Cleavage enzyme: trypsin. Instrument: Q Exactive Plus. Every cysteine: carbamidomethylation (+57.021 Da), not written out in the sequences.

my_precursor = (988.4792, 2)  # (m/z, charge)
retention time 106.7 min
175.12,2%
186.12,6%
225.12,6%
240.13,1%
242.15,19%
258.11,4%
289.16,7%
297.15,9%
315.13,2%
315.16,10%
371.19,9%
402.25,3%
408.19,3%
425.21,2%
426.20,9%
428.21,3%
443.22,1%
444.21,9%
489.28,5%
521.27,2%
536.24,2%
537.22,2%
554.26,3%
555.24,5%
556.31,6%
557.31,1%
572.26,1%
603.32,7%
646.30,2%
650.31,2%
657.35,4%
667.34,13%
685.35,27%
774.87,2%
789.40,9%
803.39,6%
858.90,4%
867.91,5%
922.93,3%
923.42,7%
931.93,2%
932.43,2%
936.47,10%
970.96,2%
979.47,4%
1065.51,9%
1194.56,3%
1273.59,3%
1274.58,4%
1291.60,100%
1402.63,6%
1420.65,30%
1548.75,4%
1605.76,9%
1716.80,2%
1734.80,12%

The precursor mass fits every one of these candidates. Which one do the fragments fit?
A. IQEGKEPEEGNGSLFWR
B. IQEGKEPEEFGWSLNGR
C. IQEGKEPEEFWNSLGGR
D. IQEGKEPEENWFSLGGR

(C)
b and y ions with a match: 19 for A, 20 for B, 24 for C and 22 for D.

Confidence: high
Marked peaks: 175.12 is y1, 289.16 is y3, 402.25 is y4, 489.28 is y5, 603.32 is y6, 789.40 is y7, 936.47 is y8, 1065.51 is y9, 1194.56 is y10, 1291.60 is y11, 646.30 is y11 2+, 1420.65 is y12, 1548.75 is y13, 774.87 is y13 2+, 1605.76 is y14, 803.39 is y14 2+, 1734.80 is y15, 867.91 is y15 2+, 931.93 is y16 2+, 242.15 is b2, 371.19 is b3, 428.21 is b4, 556.31 is b5, 685.35 is b6, 1273.59 is y11-H2O, 1274.58 is y11-NH3, 1402.63 is y12-H2O, 1716.80 is y15-H2O, 858.90 is y15-H2O 2+, 922.93 is y16-H2O 2+, 923.42 is y16-NH3 2+, 225.12 is b2-NH3, 667.34 is b6-H2O, 657.35 is a6, 979.47 is precursor-H2O 2+, 186.12 is internal GK, 258.11 is internal QE, 297.15 is internal EGK-H2O, 315.13 is internal QEG, 315.16 is internal EGK, 443.22 is internal QEGK, 444.21 is internal EGKE, 932.43 is y16 2+ 13C